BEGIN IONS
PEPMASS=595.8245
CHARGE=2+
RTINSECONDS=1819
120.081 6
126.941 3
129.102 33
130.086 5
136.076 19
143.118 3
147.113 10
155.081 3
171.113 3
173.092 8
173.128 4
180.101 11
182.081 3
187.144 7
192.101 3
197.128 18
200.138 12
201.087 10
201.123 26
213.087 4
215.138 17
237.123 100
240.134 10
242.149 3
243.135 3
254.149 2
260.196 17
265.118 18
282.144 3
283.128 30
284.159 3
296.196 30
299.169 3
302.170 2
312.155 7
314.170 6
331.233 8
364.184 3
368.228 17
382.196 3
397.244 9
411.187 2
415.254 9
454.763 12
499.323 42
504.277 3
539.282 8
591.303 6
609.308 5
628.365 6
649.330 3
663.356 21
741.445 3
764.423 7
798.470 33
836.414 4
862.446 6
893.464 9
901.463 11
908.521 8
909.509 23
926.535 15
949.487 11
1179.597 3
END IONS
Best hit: TYQGLEPAAKL
Conf.: 0.99
Mods: none | Calculated mass: 1189.6343 Da | Precursor mass error: +0.1 ppm | Share of listed intensity explained: 50% | Bond coverage: 7 of 10 | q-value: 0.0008 | Observed mass: 1189.634 Da
Ions assigned:
136.076 immonium Y
143.118 GL-CO internal
171.113 GL internal
200.138 AK internal
215.138 LE-CO internal
237.123 a2
240.134 PAA internal
243.135 LE internal
260.196 y2
265.118 b2
299.169 QGL internal
331.233 y3
368.228 PAAK internal
454.763 y9-H2O^2
499.323 y5
628.365 y6
741.445 y7
798.470 y8
908.521 y9-H2O
909.509 y9-NH3
926.535 y9

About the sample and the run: Peptides were produced with trypsin as the protease. Fragmentation mode: HCD.